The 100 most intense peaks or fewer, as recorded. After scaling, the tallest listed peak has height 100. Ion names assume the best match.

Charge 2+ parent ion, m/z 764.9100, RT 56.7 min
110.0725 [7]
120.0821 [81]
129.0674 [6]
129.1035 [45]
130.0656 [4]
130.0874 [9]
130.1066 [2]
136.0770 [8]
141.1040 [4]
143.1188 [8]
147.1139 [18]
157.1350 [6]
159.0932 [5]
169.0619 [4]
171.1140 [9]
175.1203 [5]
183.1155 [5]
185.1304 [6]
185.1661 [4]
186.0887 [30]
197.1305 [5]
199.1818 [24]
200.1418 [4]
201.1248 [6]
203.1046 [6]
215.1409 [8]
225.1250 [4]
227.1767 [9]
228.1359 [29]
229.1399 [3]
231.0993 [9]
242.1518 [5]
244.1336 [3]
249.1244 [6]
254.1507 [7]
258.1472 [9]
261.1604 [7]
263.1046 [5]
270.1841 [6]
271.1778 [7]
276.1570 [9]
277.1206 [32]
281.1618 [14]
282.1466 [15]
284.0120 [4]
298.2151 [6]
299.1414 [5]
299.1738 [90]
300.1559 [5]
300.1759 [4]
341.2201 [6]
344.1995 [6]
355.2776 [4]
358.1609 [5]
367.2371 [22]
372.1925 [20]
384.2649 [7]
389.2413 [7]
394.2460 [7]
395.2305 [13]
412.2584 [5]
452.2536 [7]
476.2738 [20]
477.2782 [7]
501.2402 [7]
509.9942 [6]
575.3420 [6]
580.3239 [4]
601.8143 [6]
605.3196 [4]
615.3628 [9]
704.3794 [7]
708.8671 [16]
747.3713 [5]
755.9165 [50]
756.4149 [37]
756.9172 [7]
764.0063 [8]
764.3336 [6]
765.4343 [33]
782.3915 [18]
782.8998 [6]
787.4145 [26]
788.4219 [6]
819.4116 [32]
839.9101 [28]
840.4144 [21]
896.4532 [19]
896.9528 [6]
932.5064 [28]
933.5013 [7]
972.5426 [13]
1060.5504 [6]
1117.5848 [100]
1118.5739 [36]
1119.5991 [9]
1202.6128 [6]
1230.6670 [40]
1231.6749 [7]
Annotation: 129.1035 y1-H2O, 130.0874 y1-NH3, 130.1066 y1-H2O isotope, 143.1188 int(GL-CO), 147.1139 y1, 169.0619 b2-NH3, 171.1140 int(GL), 183.1155 int(SL-H2O), 186.0887 b2, 199.1818 int(LI-CO), 201.1248 int(SL), 227.1767 int(LI), 242.1518 int(QL), 258.1472 y2-H2O, 271.1778 a3, 276.1570 y2, 281.1618 b3-H2O, 282.1466 b3-NH3, 299.1738 b3, 300.1759 b3 isotope, 341.2201 int(GLIG), 358.1609 int(LDE), 384.2649 a4, 389.2413 y3, 394.2460 b4-H2O, 395.2305 b4-NH3, 412.2584 b4, 452.2536 b5-NH3, 476.2738 y4, 477.2782 y4 isotope, 575.3420 y5, 704.3794 y6, 755.9165 precursor-H2O++, 756.4149 precursor-H2O++ isotope, 756.9172 precursor-H2O++ 2nd isotope, 819.4116 y7, 932.5064 y8, 933.5013 y8 isotope, 1060.5504 y9, 1117.5848 y10, 1230.6670 y11, 1231.6749 y11 isotope
Proposed sequence: QGLIGQLDEVSLEK (90%)
Theoretical neutral mass: 1527.8144 Da
Protein: BAG family molecular chaperone regulator 5 (BAG5, Q9UL15)
Residues: 311-324
Order not shown by the fragments: Q1-G2

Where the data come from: Species of origin: Homo sapiens. The spectra were recorded with HCD fragmentation.